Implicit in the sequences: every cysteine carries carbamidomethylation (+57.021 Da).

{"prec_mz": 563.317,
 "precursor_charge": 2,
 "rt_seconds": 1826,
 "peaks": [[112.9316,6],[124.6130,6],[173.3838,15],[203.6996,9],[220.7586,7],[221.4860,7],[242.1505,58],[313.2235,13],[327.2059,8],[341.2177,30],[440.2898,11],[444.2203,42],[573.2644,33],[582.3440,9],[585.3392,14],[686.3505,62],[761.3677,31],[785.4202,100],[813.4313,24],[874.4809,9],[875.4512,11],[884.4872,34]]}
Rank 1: LQVGRELVPD
Match probability: 0.60
Other candidates: something else (0.40)
Neutral mass: 1124.619 Da
Fragment ions:
ion	m/z
y7	785.42
b2	242.15
y8	884.49
b3	341.22
a3	313.22

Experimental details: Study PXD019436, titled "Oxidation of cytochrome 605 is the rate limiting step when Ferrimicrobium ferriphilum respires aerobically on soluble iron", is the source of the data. Sample organism: Ferrimicrobium acidiphilum DSM 19497. Sample details: strain: DSM 19497; material: cells. Digestion protease: trypsin. Note that the data were acquired on Orbitrap Fusion with HCD fragmentation.